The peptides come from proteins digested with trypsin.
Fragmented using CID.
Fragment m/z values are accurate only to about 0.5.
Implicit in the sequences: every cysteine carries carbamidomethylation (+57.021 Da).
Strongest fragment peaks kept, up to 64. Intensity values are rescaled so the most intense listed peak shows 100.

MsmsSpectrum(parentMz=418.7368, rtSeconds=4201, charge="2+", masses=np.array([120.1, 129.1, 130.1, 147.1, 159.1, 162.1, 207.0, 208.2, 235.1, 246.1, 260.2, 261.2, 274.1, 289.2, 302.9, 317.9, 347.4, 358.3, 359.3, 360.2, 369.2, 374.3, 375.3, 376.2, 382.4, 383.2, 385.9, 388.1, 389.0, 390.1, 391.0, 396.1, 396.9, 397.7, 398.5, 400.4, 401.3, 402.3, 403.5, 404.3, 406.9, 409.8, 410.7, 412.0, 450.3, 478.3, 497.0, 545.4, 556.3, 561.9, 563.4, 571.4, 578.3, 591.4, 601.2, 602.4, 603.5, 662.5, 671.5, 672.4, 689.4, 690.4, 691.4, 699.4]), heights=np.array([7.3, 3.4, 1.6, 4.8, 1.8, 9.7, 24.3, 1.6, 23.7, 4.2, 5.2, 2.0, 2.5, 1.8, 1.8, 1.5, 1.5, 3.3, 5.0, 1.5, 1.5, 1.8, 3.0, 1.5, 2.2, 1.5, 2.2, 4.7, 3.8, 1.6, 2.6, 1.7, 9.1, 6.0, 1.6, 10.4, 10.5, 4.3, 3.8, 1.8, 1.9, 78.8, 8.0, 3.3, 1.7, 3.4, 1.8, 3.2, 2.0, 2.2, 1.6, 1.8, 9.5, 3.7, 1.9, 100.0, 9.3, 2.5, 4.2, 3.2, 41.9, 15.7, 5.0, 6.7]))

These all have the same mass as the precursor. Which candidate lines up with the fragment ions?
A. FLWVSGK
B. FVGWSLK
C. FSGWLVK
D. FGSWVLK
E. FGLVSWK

Option C: FSGWLVK.

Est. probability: 99%
Explained peaks:
y1+ +K: 147.1
y2+ +V: 246.1
y3+ +L: 359.3
y4+ +W: 545.4
y5+ +G: 602.4
y6+ +S: 689.4
b2+ +FS: 235.1
b4+ +GW: 478.3
b5+ +L: 591.4
y1-H2O+: 129.1
y6-H2O+: 671.5
b3-H2O+: 274.1
a2+: 207.0
parent-H2O++: 409.8
y3+ isotope: 360.2
y5+ isotope: 603.5